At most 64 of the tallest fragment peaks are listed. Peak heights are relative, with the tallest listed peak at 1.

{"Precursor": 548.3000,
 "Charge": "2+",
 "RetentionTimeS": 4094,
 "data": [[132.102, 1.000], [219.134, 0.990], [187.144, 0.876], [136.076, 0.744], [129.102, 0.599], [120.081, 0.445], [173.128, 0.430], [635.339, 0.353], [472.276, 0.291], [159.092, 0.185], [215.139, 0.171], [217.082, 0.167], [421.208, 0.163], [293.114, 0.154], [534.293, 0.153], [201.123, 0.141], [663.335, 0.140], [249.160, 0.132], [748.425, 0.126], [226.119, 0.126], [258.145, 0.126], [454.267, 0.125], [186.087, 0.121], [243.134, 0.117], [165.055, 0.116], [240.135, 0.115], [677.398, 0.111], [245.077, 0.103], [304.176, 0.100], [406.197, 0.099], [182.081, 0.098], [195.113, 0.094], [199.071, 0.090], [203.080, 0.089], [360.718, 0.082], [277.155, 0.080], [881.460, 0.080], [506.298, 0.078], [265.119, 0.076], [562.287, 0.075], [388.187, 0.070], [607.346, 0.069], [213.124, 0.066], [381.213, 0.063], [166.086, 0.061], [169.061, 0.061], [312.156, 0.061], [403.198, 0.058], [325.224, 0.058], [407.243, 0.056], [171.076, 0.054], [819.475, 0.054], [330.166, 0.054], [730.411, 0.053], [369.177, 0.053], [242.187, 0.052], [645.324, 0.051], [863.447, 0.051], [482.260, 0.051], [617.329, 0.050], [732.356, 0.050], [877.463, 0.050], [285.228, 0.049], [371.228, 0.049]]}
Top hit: TLKEYLESL
Confidence: 0.99
Mods: none; Molecular formula: C50H82N10O17; Observed mass: 1094.585 Da; Residues the ladder does not order: T1-L2, K3-E4
What each peak is:
ion	m/z
y1	132.10
y2	219.13
y7	881.46
b2	215.14
b4	472.28
b5	635.34
b6	748.43
b7	877.46
y2-H2O	201.12
y3-H2O	330.17
y7-H2O	863.45
b3-H2O	325.22
b4-H2O	454.27
b5-H2O	617.33
b6-H2O	730.41
a2	187.14
a5	607.35
internal-ES-H2O	199.07
internal-ES	217.08
internal-KE-H2O	240.14
internal-LK	242.19
internal-LE	243.13
internal-YL-CO	249.16
internal-KE	258.15
internal-EY-CO	265.12
internal-YL	277.16
internal-EY	293.11
internal-LKE	371.23
internal-EYL-H2O	388.19
internal-KEY-H2O	403.20
internal-EYL	406.20
internal-KEY	421.21
internal-LKEY	534.29
immonium Y	136.08

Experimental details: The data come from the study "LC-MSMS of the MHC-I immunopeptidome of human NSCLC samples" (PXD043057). Origin (species): Homo sapiens. Recorded for this sample: material: lung tumor tissue; clinical group: non-small cell lung carcinoma; extract: MHC class I immunoprecipitation (W6/32), eluted peptides. No digest: the peptides were measured without adding a protease. Instrument: orbitrap.